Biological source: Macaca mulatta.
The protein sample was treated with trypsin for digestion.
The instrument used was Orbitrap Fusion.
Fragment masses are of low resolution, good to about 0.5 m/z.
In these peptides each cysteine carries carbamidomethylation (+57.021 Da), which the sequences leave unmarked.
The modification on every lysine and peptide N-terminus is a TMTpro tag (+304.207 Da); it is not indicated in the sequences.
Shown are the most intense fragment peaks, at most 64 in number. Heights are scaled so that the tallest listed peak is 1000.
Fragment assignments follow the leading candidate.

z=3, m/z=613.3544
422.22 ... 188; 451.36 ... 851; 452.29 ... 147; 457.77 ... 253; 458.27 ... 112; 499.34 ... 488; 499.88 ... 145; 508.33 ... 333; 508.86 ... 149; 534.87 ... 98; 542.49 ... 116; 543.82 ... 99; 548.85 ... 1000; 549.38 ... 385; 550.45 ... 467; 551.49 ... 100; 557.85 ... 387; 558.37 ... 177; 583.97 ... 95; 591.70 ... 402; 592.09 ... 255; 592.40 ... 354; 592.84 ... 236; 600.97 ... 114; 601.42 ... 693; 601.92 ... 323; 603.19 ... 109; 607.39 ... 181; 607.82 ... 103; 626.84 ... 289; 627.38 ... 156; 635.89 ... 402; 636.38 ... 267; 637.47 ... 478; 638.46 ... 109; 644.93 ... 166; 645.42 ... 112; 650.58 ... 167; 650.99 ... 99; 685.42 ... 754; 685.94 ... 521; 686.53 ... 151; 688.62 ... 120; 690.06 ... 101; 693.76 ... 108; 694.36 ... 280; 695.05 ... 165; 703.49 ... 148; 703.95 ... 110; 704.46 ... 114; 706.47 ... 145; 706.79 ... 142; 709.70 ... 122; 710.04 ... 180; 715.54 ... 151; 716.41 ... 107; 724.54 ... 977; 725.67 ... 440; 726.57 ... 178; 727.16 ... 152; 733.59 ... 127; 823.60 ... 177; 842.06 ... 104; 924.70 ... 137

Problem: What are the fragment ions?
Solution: 451.36 y1 +K, 550.45 y2 +V, 637.47 y3 +S, 724.54 y4 +S, 823.60 y5 +V, 924.70 y6 +T, 715.54 b3 +WSH, 457.77 b5++ +QA, 508.33 b6++ +T, 557.85 b7++ +V, 601.42 b8++ +S, 644.93 b9++ +S, 694.36 b10++ +V, 452.29 y1 isotope, 551.49 y2 isotope, 638.46 y3 isotope, 725.67 y4 isotope

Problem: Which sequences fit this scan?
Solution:
- WSHQATVSSVK 99%

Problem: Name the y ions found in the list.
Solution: y1, y2, y3, y4, y5 and y6.

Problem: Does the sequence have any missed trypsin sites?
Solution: No site was missed.